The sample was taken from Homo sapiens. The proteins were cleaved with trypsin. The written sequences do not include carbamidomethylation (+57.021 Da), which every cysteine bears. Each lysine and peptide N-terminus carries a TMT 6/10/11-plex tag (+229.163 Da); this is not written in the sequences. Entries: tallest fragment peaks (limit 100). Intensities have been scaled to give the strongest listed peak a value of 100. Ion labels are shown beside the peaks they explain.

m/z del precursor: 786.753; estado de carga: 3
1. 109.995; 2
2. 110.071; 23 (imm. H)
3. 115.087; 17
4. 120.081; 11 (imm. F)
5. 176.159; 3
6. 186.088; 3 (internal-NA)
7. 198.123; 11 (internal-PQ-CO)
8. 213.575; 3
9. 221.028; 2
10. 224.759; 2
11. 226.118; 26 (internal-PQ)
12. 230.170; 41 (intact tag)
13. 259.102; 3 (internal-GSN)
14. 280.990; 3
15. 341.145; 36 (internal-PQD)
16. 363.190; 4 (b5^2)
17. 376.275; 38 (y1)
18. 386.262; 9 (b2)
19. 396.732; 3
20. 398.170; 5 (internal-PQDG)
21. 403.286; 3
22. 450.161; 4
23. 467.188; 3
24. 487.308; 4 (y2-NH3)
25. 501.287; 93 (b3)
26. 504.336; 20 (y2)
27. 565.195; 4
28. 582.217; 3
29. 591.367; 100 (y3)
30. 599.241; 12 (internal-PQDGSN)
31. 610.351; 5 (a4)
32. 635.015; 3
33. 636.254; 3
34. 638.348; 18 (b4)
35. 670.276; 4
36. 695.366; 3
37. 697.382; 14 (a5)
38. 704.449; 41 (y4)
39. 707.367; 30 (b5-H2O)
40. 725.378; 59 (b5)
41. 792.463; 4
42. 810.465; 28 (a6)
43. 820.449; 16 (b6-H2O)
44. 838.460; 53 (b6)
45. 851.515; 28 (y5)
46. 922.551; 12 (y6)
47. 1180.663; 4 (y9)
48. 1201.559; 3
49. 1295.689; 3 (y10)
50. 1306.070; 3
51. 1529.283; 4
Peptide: GVDHSLPQDGSNAFISQK
Probability correct: 99%
PTMs: only the fixed ones
Bonds covered: 13 of 17
Observed mass: 2357.237 Da
Specificity: one end was not made by the enzyme
Residues whose order the peaks leave open: G1-V2, P7-Q8, G10-N12